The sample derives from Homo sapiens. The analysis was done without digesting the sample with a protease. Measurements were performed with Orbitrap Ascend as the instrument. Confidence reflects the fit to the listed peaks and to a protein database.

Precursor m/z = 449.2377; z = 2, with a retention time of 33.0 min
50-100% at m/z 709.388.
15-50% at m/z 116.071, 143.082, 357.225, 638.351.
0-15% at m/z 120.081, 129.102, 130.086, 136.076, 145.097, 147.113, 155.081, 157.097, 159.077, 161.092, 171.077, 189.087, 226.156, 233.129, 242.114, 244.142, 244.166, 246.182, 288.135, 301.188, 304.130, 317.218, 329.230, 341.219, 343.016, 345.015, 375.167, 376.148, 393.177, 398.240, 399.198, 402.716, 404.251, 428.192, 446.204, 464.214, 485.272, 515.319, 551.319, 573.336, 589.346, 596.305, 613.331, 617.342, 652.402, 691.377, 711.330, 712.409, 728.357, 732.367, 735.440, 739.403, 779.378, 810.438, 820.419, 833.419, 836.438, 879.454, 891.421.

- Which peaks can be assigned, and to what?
  - 120.081: Imm-F
- 129.102: y1-H2O+
- 130.086: y1-NH3+
- 147.113: y1+
- 159.077: AS internal
- 161.092: a2+
- 171.077: b2-H2O+
- 189.087: b2+
- 242.114: b3-H2O+
- 246.182: y2+
- 317.218: y3+
- 393.177: ASFS internal
- 404.251: y4+
- 551.319: y5+
- 638.351: y6+
- 691.377: y7-H2O+
- 709.388: y7+
- 810.438: y8+

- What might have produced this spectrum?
  1. STASFSAVK (0.99)

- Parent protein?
  Prickle planar cell polarity protein 3 (PRICKLE3, O43900), residues 394 to 402.